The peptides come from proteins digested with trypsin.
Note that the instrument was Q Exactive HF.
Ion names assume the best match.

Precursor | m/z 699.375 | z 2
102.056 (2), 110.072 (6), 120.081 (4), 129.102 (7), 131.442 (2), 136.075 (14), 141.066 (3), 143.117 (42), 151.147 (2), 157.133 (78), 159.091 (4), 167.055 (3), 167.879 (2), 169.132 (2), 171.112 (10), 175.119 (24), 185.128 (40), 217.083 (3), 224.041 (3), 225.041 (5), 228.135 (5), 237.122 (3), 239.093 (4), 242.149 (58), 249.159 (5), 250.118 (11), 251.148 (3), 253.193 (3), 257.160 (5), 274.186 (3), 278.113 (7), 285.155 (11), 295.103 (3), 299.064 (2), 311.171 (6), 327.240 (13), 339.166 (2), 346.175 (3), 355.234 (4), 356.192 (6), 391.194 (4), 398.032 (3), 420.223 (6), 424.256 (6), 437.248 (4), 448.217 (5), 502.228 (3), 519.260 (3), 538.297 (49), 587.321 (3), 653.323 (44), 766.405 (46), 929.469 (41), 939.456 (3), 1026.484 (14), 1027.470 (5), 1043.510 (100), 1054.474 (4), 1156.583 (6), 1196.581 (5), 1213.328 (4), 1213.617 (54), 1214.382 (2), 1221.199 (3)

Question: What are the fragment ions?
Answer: 175.119 (y1+), 274.186 (y2+), 437.248 (y3+), 538.297 (y4+), 653.323 (y5+), 766.405 (y6+), 929.469 (y7+), 1043.510 (y8+), 1213.617 (y10+), 185.128 (b2+), 242.149 (b3+), 355.234 (b4+), 257.160 (y2-NH3+), 420.223 (y3-NH3+), 1026.484 (y8-NH3+), 1196.581 (y10-NH3+), 157.133 (a2+), 327.240 (a4+), 143.117 (internal IG-CO), 171.112 (internal IG), 217.083 (internal DT), 228.135 (internal IN), 250.118 (internal NY-CO), 278.113 (internal NY), 285.155 (internal GIN), 391.194 (internal INY), 448.217 (internal GINY), 136.075 (immonium Y)

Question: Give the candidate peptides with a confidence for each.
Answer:
  AIGINYIDTYVR (99%)

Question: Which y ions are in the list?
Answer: y1, y2, y3, y4, y5, y6, y7, y8 and y10.

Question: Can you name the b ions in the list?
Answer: b2, b3 and b4.

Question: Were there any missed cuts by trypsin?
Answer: None were missed.

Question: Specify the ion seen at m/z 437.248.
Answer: m/z 437.248 is assigned as y3+, that is, the last 3 residues (YVR), charge 1+.